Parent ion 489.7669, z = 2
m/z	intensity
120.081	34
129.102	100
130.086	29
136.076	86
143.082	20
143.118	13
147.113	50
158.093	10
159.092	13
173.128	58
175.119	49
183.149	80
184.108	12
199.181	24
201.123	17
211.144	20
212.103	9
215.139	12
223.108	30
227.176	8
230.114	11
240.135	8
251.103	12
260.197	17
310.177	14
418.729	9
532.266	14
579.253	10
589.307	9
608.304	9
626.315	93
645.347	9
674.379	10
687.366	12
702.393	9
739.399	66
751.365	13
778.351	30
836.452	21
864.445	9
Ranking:
1. AAPLGTGTYK | 0.99
Mods: none
Chemical formula: C44H71N11O14
Precursor mass error: +1.1 ppm
Bonds covered: 5 of 9
Assignments: 129.102 -> y1-H2O | 626.315 -> y6 | 136.076 -> Y immonium | 739.399 -> y7 | 147.113 -> y1 | 130.086 -> y1-NH3 | 836.452 -> y8 | 143.082 -> b2 | 310.177 -> y2 | 418.729 -> y8(2+) | 608.304 -> y6-H2O | 240.135 -> b3

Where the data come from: Protein digestion was performed with trypsin. The peptide ions were fragmented by HCD; the mass spectrometer was Q Exactive HF.